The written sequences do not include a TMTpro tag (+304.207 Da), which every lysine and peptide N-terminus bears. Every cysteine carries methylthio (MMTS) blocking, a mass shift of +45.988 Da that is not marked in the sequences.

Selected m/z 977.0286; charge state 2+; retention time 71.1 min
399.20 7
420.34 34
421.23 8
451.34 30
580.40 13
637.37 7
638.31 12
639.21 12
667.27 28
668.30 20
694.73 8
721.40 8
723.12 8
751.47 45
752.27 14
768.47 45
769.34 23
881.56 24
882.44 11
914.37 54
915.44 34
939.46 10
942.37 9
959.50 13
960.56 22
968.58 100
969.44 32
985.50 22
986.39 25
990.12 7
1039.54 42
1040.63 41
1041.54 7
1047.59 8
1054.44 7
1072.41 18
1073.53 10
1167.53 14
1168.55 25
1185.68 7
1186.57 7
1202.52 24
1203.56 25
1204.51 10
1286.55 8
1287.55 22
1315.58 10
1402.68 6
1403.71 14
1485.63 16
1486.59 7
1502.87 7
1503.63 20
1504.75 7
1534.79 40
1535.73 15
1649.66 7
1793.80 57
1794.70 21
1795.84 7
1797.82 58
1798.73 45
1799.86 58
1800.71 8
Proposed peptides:
1) DMSLYASLTSEK	99%
Modified residues: only the fixed ones; Molecular formula: C73[13C]14H143N15[15N]4O28S; Calculated monoisotopic mass: 1952.0422 Da; Precursor error: +0.2 ppm; Intensity explained: 49%; Bonds covered: 11 of 11; Residues whose order the peaks leave open: none
Ions assigned:
420.34  b1
421.23  b1 13C
451.34  y1
580.40  y2
638.31  b3
667.27  y3
751.47  b4
752.27  b4 13C
768.47  y4
769.34  y4 13C
881.56  y5
882.44  y5 13C
914.37  b5
915.44  b5 13C
968.58  y6
969.44  y6 13C
985.50  b6
1039.54  y7
1054.44  b7-18
1072.41  b7
1073.53  b7 13C
1167.53  b8-18
1202.52  y8
1286.55  b9
1315.58  y9
1402.68  y10
1502.87  b11

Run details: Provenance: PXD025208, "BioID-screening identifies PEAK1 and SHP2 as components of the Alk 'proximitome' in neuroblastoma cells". The sample was taken from Homo sapiens. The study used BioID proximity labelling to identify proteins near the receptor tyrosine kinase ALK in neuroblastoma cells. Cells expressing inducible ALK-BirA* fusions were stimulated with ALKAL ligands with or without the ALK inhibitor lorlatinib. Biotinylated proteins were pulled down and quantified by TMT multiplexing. The sample: strain: neuroblastoma cell line expressing inducible ALK-BirA*; material: cells; extract: streptavidin pull-down of biotinylated proteins. Protease: trypsin. MS/MS on Orbitrap Fusion Lumos, fragmentation by CID. Low-resolution MS/MS; allow 0.5 m/z on fragment masses.